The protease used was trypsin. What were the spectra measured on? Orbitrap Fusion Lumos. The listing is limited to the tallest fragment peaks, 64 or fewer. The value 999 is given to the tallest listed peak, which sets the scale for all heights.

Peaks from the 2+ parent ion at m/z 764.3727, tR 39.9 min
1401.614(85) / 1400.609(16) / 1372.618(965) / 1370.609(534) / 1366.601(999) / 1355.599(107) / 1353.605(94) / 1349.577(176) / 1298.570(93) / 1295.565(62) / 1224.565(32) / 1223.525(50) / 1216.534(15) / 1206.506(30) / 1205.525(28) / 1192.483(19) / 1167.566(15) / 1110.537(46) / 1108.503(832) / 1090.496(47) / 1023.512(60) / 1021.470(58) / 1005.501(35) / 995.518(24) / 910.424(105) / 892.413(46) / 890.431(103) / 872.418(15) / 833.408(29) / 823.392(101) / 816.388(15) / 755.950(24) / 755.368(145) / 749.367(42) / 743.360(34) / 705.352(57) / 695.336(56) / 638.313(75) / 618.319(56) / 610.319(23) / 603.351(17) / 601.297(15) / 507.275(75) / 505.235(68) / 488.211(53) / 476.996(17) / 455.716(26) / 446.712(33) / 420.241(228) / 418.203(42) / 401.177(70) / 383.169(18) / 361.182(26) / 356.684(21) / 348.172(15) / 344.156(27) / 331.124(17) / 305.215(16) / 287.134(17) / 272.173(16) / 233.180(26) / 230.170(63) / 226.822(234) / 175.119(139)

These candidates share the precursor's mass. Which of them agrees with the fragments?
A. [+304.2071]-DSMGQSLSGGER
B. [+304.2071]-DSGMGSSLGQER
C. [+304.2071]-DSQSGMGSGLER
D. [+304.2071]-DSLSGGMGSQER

A, which is [+304.2071]-DSMGQSLSGGER. The b and y ions that match come to 19 for A, 9 for B, 10 for C and 7 for D.

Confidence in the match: very high
Annotated peaks:
  1108.503 y11+
  420.241 b1+
  755.368 p-H2O++
  175.119 y1+
  910.424 b6+
  890.431 y9+
  823.392 b5+
  638.313 b3+
  507.275 b2+
  401.177 y4-NH3+
  505.235 y5+
  1023.512 b7+
  1021.470 y10+
  705.352 y7+
  618.319 y6+
  695.336 b4+
  488.211 y5-NH3+
  1090.496 y11-H2O+
  1110.537 b8+
  892.413 b6-H2O+
  418.203 y4+
  1005.501 b7-H2O+
  833.408 y8+
  344.156 y3-NH3+
  361.182 y3+
  995.518 a7+
  610.319 a3+
  331.124 int. SGGE
  287.134 y2-NH3+
  305.215 cleaved tag
  1167.566 b9+
  816.388 y8-NH3+
  601.297 y6-NH3+
  872.418 y9-H2O+